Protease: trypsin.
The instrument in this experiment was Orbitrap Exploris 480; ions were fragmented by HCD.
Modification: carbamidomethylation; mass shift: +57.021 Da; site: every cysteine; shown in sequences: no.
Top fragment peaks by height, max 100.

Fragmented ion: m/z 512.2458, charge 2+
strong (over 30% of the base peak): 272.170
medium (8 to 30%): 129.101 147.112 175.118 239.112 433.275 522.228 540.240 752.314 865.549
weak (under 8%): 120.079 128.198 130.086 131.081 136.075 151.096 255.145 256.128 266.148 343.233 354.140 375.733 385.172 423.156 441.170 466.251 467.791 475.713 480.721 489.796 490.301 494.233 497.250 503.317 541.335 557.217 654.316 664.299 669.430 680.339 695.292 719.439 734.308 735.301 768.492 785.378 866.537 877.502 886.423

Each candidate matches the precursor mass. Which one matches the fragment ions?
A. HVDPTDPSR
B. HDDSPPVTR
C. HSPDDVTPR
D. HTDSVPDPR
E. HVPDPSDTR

D
Counting the matched b and y ions gives 2 for A, 2 for B, 4 for C, 9 for D and 2 for E.

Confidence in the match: confident, 99%
Peak assignments:
y2	272.17
b7	752.31
b2	239.11
b5-H2O	522.23
y1	175.12
b5	540.24
b7-H2O	734.31
y2-NH3	255.15
y8	886.42
b3	354.14
y7	785.38
b4	441.17
b4-H2O	423.16